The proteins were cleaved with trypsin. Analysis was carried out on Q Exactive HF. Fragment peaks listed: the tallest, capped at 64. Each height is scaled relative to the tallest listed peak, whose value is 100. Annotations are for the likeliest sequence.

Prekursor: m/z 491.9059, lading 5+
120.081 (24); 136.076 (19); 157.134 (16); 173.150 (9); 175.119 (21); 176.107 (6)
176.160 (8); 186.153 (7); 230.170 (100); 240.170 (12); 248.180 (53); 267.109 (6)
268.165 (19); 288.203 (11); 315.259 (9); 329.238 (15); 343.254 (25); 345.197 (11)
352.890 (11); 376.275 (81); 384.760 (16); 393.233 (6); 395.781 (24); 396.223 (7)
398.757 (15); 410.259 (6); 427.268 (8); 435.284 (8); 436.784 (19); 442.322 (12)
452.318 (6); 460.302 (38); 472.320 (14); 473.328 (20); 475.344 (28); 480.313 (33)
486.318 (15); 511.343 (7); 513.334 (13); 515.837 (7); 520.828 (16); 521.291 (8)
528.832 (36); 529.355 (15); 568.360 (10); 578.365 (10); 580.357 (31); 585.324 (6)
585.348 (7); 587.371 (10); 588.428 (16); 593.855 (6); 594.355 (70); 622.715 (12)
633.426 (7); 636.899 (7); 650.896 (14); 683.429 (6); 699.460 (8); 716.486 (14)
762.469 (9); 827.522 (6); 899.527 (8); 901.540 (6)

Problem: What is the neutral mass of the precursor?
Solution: 2454.493 Da = 5 × (m/z − 1.00728).

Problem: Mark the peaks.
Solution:
376.275: y1 +K[TMT6plex]
395.781: y3++ +GK[TMT6plex]
460.302: y4++ +E
528.832: y5++ +H
352.890: y5+++
578.365: y6++ +V
345.197: b1 +[TMT6plex]-D
436.784: b4++ +IK[TMT6plex]G
486.318: b5++ +V
594.355: b7++ +SE
650.896: b8++ +I
520.828: b6-H2O++
585.348: b7-H2O++
230.170: whole tag

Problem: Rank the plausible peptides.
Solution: [TMT6plex]-DIK[TMT6plex]GVSEIVHEGK[TMT6plex]K[TMT6plex]
ID confidence: 0.99